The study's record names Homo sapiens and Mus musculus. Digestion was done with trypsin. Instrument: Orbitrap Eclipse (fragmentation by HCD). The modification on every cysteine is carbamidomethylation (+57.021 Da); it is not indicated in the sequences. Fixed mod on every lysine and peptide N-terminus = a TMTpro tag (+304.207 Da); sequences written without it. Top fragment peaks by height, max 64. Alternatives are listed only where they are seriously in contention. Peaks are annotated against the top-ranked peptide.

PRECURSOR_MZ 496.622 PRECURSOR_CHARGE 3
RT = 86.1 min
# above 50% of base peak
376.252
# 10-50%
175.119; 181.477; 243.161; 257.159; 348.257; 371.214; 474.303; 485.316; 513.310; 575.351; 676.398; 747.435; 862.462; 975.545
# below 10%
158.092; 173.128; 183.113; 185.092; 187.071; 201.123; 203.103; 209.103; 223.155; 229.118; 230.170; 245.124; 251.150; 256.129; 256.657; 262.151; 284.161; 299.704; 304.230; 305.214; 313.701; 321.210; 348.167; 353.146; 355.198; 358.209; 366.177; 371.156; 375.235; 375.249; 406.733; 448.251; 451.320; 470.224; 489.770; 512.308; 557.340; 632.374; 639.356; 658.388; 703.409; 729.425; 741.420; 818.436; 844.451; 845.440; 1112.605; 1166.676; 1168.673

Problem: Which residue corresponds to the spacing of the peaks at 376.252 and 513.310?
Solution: Here the gap is 137.058, a match for histidine (H) with its residue mass of 137.059.

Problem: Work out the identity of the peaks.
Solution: 175.119 [y1]; 262.151 [y2]; 375.235 [y3]; 474.303 [y4]; 575.351 [y5]; 676.398 [y6]; 747.435 [y7]; 862.462 [y8]; 975.545 [y9]; 1112.605 [y10]; 376.252 [b1]; 513.310 [b2]; 257.159 [b2++]; 313.701 [b3++]; 741.420 [b4]; 371.214 [b4++]; 406.733 [b5++]; 158.092 [y1-NH3]; 245.124 [y2-NH3]; 358.209 [y3-NH3]; 557.340 [y5-H2O]; 658.388 [y6-H2O]; 729.425 [y7-H2O]; 844.451 [y8-H2O]; 845.440 [y8-NH3]; 448.251 [b6-H2O++]; 348.257 [a1]; 485.316 [a2]; 173.128 [int. TV-CO]; 183.113 [int. TV-H2O]; 185.092 [int. TT-H2O]; 187.071 [int. DA]; 201.123 [int. TV]; 203.103 [int. TT]; 223.155 [int. HL-CO]; 229.118 [int. LD]; 251.150 [int. HL]; 366.177 [int. HLD]; 305.214 [intact tag]

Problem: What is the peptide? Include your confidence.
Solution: AHLDATTVLSR (0.99)

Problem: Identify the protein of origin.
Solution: ATP synthase F(1) complex subunit beta, mitochondrial (ATP5F1B, P06576, Homo sapiens), residues 377 to 387; the same sequence is also encoded elsewhere (other genes: 1).